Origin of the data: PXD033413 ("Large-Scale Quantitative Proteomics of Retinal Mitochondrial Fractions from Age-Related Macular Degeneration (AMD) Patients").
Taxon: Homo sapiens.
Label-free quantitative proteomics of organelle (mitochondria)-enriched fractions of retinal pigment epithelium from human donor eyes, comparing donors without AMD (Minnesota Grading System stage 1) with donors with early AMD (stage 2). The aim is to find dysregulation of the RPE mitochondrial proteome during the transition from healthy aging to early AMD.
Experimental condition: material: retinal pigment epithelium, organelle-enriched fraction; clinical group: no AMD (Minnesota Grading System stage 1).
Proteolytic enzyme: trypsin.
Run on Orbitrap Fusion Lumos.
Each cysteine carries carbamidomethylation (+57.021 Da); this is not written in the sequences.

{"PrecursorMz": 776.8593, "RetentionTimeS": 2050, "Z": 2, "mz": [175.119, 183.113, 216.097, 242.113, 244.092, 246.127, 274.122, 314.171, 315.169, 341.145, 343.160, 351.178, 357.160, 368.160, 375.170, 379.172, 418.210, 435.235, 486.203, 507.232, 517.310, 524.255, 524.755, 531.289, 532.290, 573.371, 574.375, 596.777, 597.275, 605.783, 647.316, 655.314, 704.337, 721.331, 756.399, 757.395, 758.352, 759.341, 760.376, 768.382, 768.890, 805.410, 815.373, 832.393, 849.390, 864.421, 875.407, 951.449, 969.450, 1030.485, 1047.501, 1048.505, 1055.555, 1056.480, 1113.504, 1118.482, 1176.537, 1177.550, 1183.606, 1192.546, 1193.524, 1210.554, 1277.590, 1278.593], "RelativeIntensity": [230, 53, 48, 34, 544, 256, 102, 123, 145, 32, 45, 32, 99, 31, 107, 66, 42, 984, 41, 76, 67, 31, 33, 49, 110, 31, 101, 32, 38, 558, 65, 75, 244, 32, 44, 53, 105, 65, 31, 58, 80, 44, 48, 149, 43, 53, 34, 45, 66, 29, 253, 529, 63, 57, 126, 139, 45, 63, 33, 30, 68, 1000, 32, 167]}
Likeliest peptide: GGEVPGSHQGPDPYR 0.99
Molecular formula: C66H97N21O23 | Precursor mass error: -1.7 ppm | Backbone bonds with an ion: 10 of 14 | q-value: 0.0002 | Protein's organism: Homo sapiens | Residues the ladder does not order: G1-E3, P11-D12, P13-Y14
What each peak is: 175.12 (y1); 216.10 (a3); 242.11 (internal PGS); 244.09 (b3); 343.16 (b4); 379.17 (internal PGSH); 418.21 (y3-17); 435.24 (y3); 507.23 (internal PGSHQ); 596.78 (y11-18^2+); 597.28 (y11-17^2+); 605.78 (y11^2+); 647.32 (y5); 655.31 (y12^2+); 704.34 (y6); 721.33 (b8); 815.37 (y7-17); 832.39 (y7); 849.39 (b9); 951.45 (y8-18); 969.45 (y8); 1056.48 (y9); 1113.50 (y10); 1118.48 (b12); 1192.55 (y11-18); 1193.52 (y11-17); 1210.55 (y11)